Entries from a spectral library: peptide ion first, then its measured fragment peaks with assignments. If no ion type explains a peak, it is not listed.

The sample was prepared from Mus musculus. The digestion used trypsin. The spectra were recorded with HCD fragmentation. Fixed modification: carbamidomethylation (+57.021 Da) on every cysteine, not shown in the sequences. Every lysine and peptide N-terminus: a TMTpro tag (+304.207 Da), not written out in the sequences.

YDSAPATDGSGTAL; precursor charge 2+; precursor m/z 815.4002
* 741.374 999 b4+
* 909.464 245 b6+
* 670.336 181 b3+
* 1125.538 139 b8+
* 713.379 131 a4+
* 583.305 125 b2+
* 723.363 102 b4-H2O+
* 1010.511 100 b7+
* 385.172 95 PATD internal
* 1182.559 59 b9+
* 468.278 52 b1+
* 1269.593 51 b10+
* 270.145 45 PAT internal
* 169.097 39 AP internal
* 992.501 39 b7-H2O+
* 442.193 37 PATDG internal
* 173.092 37 AT internal
* 881.469 35 a6+
* 652.326 32 b3-H2O+
* 203.139 31 y2+
* 252.134 31 PAT-H2O internal
* 838.426 31 b5+
* 889.425 31 y10+
* 343.197 26 y4-H2O+
* 1326.611 24 b11+
* 141.102 24 AP-CO internal
* 145.097 23 AT-CO internal
ID confidence: high

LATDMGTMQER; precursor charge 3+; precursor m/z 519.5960
* 705.410 999 b4+
* 721.329 690 y6+
* 703.319 328 y6-H2O+
* 489.336 300 b2+
* 418.298 277 b1+
* 563.260 252 y4+
* 432.220 179 y3+
* 664.308 177 y5+
* 852.370 139 y7+
* 175.119 129 y1+
* 590.383 121 b3+
* 834.359 118 y7-H2O+
* 572.373 83 b3-H2O+
* 949.386 75 y8-H2O+
* 893.472 74 b6+
* 352.163 71 y6-H2O++
* 836.449 67 b5+
* 967.396 58 y8+
* 304.162 57 y2+
* 687.400 57 b4-H2O+
* 217.082 42 TD internal
* 415.193 33 y3-NH3+
* 976.509 31 b7-H2O+
* 390.303 29 a1+
* 305.214 28 tag ion
* 158.092 26 y1-NH3+
* 199.071 25 TD-H2O internal
* 282.134 23 y4++
* 875.462 23 b6-H2O+
* 417.683 23 y7-H2O++
* 994.521 22 b7+
ID confidence: high

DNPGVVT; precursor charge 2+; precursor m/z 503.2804
* 688.357 999 b4+
* 787.426 700 b5+
* 534.284 551 b2+
* 759.431 239 a5+
* 219.134 239 y2+
* 420.241 103 b1+
* 201.123 78 y2-H2O+
* 120.065 54 y1+
* 254.150 23 PGV internal
* 155.081 21 PG internal
* 171.149 21 VV-CO internal
* 660.363 20 a4+
* 494.275 18 prec-H2O++
* 506.289 18 a2+
* 631.337 17 b3+
* 671.332 15 b4-NH3+
* 199.144 12 VV internal
* 353.218 12 PGVV internal
* 472.276 11 y5+
* 770.401 11 b5-NH3+
* 886.494 11 b6+
ID confidence: high

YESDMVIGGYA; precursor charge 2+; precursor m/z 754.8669
* 930.419 999 b5+
* 1029.487 950 b6+
* 136.076 872 Y immonium
* 799.378 792 b4+
* 253.118 173 y2+
* 1256.616 169 b9+
* 193.097 163 GY-CO internal
* 1142.570 155 b7+
* 278.113 101 GGY internal
* 228.134 97 IGG internal
* 1001.491 95 a6+
* 1199.592 89 b8+
* 468.278 86 b1+
* 597.320 77 b2+
* 902.424 60 a5+
* 171.113 57 IG internal
* 221.092 56 GY internal
* 1011.476 44 b6-H2O+
* 480.245 37 y5+
* 781.369 35 b4-H2O+
* 912.407 34 y9+
* 684.351 34 b3+
* 367.161 31 y4+
* 310.139 28 y3+
* 349.150 22 y4-H2O+
* 305.214 22 tag ion
* 1114.575 22 a7+
* 391.198 20 IGGY internal
* 440.284 16 a1+
ID confidence: high